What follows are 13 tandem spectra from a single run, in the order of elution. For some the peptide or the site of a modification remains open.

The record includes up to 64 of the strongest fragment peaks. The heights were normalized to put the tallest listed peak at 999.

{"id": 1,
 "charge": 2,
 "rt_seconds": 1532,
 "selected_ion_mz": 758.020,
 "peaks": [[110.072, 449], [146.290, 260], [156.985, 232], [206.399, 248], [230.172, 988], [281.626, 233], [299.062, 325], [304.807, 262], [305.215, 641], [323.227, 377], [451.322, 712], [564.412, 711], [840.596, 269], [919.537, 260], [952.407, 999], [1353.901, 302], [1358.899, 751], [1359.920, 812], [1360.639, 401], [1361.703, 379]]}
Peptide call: unidentified

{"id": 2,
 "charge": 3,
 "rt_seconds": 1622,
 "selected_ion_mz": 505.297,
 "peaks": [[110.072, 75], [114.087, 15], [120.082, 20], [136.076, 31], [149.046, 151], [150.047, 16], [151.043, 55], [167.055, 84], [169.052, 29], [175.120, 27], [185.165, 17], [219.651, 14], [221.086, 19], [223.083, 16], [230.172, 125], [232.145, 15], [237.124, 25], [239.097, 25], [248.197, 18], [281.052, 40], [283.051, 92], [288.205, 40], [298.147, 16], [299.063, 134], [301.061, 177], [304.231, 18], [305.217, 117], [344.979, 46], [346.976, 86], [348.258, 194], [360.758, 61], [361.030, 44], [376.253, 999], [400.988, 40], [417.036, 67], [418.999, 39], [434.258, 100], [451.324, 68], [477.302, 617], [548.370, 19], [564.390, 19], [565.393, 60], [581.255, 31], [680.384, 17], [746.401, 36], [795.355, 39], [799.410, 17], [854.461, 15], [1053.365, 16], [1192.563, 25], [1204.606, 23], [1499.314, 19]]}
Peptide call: no reliable match

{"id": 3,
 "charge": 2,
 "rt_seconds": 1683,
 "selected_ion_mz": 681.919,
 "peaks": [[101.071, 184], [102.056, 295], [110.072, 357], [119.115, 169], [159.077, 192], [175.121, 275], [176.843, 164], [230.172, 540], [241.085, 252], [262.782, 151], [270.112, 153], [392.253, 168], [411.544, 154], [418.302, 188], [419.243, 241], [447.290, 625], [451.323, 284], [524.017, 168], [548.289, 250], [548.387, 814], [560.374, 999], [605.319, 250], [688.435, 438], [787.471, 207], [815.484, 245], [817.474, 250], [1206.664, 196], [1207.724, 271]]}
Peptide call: no peptide assigned

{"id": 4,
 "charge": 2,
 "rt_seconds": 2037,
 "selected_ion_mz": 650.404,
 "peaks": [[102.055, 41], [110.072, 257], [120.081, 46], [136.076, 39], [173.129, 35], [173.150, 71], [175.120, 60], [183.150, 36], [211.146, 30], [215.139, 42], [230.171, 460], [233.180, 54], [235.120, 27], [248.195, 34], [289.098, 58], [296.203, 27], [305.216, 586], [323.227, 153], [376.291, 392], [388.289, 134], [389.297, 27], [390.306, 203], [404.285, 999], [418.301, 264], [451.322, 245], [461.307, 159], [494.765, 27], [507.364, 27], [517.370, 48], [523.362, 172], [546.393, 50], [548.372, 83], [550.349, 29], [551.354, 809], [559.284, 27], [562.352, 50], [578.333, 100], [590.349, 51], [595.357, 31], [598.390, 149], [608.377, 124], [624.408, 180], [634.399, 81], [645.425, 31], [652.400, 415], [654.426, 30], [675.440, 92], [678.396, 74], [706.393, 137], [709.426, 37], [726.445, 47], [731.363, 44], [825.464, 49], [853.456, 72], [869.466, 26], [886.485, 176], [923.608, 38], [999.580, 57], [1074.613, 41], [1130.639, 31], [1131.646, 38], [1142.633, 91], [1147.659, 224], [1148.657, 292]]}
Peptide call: no confident match

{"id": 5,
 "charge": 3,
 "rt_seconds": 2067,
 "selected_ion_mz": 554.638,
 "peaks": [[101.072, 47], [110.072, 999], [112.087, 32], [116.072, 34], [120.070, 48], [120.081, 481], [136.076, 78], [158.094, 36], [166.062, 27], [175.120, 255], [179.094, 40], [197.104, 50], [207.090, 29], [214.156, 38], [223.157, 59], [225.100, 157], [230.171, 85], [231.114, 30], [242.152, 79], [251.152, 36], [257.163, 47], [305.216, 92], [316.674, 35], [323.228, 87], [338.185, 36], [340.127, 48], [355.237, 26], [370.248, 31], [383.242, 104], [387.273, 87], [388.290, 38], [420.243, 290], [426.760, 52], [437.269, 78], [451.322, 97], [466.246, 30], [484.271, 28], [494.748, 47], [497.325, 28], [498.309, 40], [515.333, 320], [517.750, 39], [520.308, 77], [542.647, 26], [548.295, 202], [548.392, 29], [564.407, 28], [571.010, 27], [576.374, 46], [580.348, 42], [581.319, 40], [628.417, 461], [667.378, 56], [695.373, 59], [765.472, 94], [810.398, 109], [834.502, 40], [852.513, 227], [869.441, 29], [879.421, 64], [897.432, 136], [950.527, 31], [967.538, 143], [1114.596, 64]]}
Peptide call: no confident match

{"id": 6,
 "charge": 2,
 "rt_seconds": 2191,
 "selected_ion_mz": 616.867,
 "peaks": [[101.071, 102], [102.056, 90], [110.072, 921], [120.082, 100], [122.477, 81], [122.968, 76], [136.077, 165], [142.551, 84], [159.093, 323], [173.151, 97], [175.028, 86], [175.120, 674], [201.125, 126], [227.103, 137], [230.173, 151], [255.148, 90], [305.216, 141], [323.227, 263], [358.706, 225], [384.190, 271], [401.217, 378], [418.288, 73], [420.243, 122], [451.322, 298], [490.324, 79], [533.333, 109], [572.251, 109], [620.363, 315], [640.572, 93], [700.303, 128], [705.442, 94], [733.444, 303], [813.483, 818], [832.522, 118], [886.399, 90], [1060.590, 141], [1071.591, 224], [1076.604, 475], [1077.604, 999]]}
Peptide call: (tmtpro)-DLSLVPER
Confidence: 0.80
Labelled peaks: 813.483 y7+ | 175.120 y1+ | 401.217 y3+ | 620.363 b3+ | 733.444 b4+ | 384.190 y3-NH3+ | 305.216 intact tag | 420.243 b1+ | 832.522 b5+ | 533.333 b2+ | 102.056 imm(E)

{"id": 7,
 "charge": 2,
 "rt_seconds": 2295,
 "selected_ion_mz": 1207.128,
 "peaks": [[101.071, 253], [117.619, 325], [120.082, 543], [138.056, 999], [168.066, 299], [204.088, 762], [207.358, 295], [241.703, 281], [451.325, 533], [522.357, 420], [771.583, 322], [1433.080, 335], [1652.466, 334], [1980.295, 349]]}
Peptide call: no peptide assigned

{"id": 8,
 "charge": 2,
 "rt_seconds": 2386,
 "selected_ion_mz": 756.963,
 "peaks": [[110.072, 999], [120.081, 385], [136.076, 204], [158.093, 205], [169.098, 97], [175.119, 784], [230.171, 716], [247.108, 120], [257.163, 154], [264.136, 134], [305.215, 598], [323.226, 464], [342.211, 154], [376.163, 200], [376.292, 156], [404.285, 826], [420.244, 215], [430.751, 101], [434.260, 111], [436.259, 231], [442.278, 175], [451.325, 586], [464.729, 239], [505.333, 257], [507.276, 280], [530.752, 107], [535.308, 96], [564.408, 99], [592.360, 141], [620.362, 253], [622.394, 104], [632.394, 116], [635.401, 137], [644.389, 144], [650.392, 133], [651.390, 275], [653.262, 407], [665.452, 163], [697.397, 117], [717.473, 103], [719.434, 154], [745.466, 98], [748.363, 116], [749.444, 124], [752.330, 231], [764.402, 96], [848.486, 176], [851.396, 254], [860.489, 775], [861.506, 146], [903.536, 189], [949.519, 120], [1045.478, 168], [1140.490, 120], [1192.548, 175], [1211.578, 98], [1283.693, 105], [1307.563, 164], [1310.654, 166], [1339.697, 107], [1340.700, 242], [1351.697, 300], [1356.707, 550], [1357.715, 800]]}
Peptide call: (tmtpro)-DSIVETLK(tmtpro)
Confidence: 0.90
Matched intensity: 17%
Backbone bonds with an ion: 7 of 7
Protein match: ATP-dependent RNA helicase DHX29 (Dhx29, Q6PGC1)
Residues: 578-585
Labelled peaks: 305.215 intact tag | 451.325 y1+ | 507.276 b2+ | 620.362 b3+ | 420.244 b1+ | 848.486 b5+ | 665.452 y3+ | 719.434 b4+ | 592.360 a3+ | 949.519 b6+ | 564.408 y2+

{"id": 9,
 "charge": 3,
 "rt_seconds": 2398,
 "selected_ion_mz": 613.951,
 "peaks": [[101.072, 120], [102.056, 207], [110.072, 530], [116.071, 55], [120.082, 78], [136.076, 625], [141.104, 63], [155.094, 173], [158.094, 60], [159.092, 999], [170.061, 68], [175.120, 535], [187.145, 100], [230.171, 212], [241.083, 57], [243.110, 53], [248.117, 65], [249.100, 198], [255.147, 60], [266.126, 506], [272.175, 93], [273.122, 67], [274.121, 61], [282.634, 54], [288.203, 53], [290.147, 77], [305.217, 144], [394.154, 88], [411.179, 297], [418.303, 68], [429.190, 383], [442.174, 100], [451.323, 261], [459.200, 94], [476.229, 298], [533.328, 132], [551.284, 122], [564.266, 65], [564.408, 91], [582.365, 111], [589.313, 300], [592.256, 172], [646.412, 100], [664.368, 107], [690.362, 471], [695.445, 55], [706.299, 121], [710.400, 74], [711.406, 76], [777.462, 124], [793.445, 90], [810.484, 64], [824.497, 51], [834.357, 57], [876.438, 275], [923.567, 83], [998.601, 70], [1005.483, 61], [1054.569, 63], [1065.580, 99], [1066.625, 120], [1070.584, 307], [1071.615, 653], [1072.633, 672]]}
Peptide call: unassigned

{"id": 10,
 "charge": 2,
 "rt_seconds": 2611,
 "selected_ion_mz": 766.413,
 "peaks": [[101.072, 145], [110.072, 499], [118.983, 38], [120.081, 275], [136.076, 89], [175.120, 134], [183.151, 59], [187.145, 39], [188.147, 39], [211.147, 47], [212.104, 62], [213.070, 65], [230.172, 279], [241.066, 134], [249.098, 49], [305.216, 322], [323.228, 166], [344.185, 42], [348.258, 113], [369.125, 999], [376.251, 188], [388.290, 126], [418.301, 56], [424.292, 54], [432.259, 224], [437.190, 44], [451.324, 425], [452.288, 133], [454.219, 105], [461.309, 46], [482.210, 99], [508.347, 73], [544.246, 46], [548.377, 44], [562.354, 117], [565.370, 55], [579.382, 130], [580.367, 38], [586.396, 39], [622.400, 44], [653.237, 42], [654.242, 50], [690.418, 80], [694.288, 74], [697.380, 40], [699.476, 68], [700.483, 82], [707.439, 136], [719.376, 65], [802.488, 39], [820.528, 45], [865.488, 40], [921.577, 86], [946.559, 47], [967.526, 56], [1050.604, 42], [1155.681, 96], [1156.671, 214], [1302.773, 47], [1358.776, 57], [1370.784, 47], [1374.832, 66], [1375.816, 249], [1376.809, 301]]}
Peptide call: unidentified

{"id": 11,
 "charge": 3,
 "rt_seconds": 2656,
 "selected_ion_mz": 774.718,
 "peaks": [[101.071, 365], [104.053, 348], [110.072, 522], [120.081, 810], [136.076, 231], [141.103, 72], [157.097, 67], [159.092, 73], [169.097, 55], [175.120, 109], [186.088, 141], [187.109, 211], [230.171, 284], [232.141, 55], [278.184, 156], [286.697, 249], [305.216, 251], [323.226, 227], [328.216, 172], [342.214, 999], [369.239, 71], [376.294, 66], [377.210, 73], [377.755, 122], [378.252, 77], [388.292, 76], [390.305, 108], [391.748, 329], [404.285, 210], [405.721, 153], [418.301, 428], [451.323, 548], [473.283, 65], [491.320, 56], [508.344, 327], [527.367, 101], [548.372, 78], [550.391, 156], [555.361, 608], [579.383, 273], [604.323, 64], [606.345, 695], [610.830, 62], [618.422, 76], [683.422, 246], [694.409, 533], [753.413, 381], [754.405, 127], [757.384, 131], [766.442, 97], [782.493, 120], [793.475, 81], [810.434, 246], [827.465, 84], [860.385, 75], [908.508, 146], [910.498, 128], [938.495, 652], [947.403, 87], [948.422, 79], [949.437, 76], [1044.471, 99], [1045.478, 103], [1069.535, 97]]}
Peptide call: no confident match
Seems to contain ions of: (tmtpro)-VSDFGQMASGMNVDAGK(tmtpro)/3 at m/z 774.73, with 451.323 y1+ | 508.344 y2+ | 579.383 y3+ | 606.345 b3+ | 694.409 y4+ | 753.413 b4+ | 793.475 y5+ | 810.434 b5+ | 938.495 b6+ | 1069.535 b7+

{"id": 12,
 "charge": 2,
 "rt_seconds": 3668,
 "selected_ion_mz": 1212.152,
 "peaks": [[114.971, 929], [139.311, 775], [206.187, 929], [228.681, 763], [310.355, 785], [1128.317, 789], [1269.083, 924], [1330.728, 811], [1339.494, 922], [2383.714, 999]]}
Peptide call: (tmtpro)-FQTSHSTQHEELK(tmtpro)SR
Confidence: 0.60
Labelled peaks: 1330.728 y8+

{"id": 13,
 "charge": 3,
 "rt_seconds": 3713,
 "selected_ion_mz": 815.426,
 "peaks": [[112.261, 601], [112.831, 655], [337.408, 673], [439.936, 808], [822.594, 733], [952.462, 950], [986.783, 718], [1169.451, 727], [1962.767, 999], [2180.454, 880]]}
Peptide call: unidentified

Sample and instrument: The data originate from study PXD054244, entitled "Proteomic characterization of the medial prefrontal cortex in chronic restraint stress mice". Taxonomy: Mus musculus. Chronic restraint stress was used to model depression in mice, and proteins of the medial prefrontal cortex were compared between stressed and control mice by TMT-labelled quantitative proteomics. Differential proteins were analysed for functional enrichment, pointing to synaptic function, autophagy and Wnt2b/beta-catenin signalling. Sample details: material: medial prefrontal cortex. Digested with trypsin. The mass spectrometer used for acquisition was Orbitrap Fusion Lumos.